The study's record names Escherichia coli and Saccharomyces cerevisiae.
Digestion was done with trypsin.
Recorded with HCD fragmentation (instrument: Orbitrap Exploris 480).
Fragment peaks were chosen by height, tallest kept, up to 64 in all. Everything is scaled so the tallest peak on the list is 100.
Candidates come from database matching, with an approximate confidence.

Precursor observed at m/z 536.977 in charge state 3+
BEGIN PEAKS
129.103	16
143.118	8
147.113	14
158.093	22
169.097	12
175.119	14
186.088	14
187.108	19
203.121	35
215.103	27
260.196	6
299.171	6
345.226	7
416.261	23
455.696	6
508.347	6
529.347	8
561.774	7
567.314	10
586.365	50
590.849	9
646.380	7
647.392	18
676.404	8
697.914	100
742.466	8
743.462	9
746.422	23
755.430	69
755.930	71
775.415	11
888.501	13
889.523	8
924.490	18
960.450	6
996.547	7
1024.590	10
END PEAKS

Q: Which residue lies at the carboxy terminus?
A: Arginine [R].

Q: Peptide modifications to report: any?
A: None.

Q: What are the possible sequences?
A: VDTLRPGQGVGLAVAR [99%]

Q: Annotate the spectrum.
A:
175.119: y1
345.226: y3
416.261: y4
529.347: y5
586.365: y6
742.466: y8
1024.590: y11
590.849: y12^2+
647.392: y13^2+
697.914: y14^2+
755.430: y15^2+
215.103: b2
924.490: b9
158.093: y1-17
746.422: y15-18^2+
187.108: a2
186.088: internal-GQ
755.930: y15^2+ M+1

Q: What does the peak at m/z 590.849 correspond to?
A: What appears at m/z 590.849 is y12^2+, namely the last 12 residues (RPGQGVGLAVAR), charge 2+.